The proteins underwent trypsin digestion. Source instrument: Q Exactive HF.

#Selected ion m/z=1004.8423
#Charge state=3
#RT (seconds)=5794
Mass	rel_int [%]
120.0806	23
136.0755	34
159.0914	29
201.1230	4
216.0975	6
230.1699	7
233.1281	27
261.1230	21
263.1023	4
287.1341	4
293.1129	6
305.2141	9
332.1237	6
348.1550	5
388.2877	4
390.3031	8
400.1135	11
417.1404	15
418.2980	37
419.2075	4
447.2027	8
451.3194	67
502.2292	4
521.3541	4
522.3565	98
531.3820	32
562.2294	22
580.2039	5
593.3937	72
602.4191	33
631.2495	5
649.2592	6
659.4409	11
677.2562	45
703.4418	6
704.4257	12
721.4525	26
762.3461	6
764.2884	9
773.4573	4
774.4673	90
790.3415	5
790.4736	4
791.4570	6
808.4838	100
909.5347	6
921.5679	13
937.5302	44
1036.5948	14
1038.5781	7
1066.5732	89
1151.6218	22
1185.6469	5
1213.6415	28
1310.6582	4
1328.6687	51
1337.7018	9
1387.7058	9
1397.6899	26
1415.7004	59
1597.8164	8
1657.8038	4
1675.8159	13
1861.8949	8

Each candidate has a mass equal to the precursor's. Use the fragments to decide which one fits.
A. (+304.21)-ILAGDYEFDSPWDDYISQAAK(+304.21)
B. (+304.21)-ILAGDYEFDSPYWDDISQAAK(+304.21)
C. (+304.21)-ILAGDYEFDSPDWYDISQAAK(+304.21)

Answer: B
Matched b and y ions stand at 17 for A, 22 for B and 18 for C.

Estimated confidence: confident, 99%
Peak identities:
m/z 120.0806: immonium F
m/z 136.0755: immonium Y
m/z 159.0914: immonium W
m/z 201.1230: int. IS
m/z 216.0975: int. SQ
m/z 233.1281: int. PY-CO
m/z 261.1230: int. PY
m/z 263.1023: int. FD
m/z 287.1341: int. SQA
m/z 293.1129: int. YE
m/z 305.2141: intact tag
m/z 348.1550: int. SPY
m/z 390.3031: a1
m/z 417.1404: int. WDD
m/z 418.2980: b1
m/z 447.2027: int. PYW
m/z 451.3194: y1
m/z 522.3565: y2
m/z 531.3820: b2
m/z 562.2294: int. PYWD
m/z 580.2039: int. YWDD
m/z 593.3937: y3
m/z 602.4191: b3
m/z 659.4409: b4
m/z 677.2562: int. PYWDD
m/z 703.4418: y4-H2O
m/z 704.4257: y4-NH3
m/z 721.4525: y4
m/z 774.4673: b5
m/z 790.3415: int. PYWDDI
m/z 790.4736: y5-H2O
m/z 791.4570: y5-NH3
m/z 808.4838: y5
m/z 909.5347: a6
m/z 921.5679: y6
m/z 937.5302: b6
m/z 1036.5948: y7
m/z 1038.5781: a7
m/z 1066.5732: b7
m/z 1151.6218: y8
m/z 1185.6469: a8
m/z 1213.6415: b8
m/z 1310.6582: b9-H2O
m/z 1328.6687: b9
m/z 1337.7018: y9
m/z 1387.7058: a10
m/z 1397.6899: b10-H2O
m/z 1415.7004: b10
m/z 1597.8164: y11
m/z 1657.8038: b12-H2O
m/z 1675.8159: b12
m/z 1861.8949: b13